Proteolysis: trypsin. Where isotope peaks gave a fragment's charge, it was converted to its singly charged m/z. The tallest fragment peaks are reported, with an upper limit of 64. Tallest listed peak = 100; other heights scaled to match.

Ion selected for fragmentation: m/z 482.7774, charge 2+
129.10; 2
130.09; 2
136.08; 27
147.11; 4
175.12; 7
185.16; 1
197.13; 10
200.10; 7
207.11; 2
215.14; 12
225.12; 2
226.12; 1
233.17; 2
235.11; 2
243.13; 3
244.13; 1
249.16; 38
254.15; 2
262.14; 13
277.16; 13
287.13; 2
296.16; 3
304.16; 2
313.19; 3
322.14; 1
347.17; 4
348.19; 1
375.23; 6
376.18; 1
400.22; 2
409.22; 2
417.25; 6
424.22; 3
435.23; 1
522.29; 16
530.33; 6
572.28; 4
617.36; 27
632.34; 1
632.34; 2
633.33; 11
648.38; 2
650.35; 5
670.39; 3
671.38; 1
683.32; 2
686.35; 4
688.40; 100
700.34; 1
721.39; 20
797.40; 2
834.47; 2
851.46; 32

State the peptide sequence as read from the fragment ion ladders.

From precursor m/z 482.7774 and charge 2+, the neutral mass comes to 963.540 Da.

y series, read from the C-terminus, starting from water plus a proton (19.018):
y1 175.12: +156.10 = R
y2 304.16: +129.04 = E
y3 417.25: +113.09 = L/I
y4 530.33: +113.08 = L/I
y5 617.36: +87.03 = S
y6 688.40: +71.04 = A
y7 851.46: +163.06 = Y
From the last y ion to the whole peptide (MH+): 113.09 = L/I

For the b series, read from the N-terminus and start from a proton (1.007):
b2 277.16: +276.15 = a gap, perhaps L/I + Y
b3 348.19: +71.03 = A
b4 435.23: +87.04 = S

The spectrum is assigned to LYASIIER, calculated mass 963.539 Da. These steps cannot tell L from I.

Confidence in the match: very high
Assignments: 175.12 (y1) | 304.16 (y2) | 417.25 (y3) | 530.33 (y4) | 617.36 (y5) | 688.40 (y6) | 851.46 (y7) | 277.16 (b2) | 348.19 (b3) | 435.23 (b4) | 287.13 (y2-NH3) | 400.22 (y3-NH3) | 670.39 (y6-H2O) | 249.16 (a2) | 207.11 (int(YA-CO)) | 215.14 (int(IE-CO)) | 225.12 (int(IE-H2O)) | 235.11 (int(YA)) | 243.13 (int(IE)) | 322.14 (int(YAS)) | 136.08 (Y immonium)